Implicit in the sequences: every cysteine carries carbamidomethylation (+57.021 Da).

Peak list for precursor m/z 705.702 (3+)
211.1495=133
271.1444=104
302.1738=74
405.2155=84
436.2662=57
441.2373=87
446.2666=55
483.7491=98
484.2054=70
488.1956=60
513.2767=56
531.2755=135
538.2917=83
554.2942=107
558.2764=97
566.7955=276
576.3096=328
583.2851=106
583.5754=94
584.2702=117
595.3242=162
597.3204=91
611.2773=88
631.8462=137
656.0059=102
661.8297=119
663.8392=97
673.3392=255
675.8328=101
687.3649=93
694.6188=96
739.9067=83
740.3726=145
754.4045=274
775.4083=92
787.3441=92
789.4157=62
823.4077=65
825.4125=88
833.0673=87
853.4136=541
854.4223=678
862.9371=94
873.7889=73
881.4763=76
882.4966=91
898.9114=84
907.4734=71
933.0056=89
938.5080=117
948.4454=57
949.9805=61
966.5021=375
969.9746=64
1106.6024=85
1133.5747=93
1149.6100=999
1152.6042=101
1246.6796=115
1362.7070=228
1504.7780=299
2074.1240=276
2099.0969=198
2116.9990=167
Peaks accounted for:
595.3242 → y5
1149.6100 → y10
631.8462 → y11++
583.2851 → b6
853.4136 → b9
966.5021 → b10
483.7491 → b10++
1362.7070 → b13
789.4157 → b16++
862.9371 → b17++
907.4734 → y8-NH3
566.7955 → y10-NH3++
673.3392 → b13-NH3++
854.4223 → b17-NH3++
938.5080 → a10
405.2155 → internal SGFL
Best match: AHSSTVGVNLPQK(carb)ASGFLMK, 35%
Observed mass: 2114.084 Da

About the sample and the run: Taxonomy: Mus musculus. Sample details: material: sperm from caudal epididymis; time: 8 weeks old; multiplexed genotypes: Tmem232 knockout and wild type. Cleavage enzyme: trypsin. The mass spectrometer was timsTOF Pro. The peak lists were processed by MaxQuant, which moves fragments of known charge to their 1+ m/z.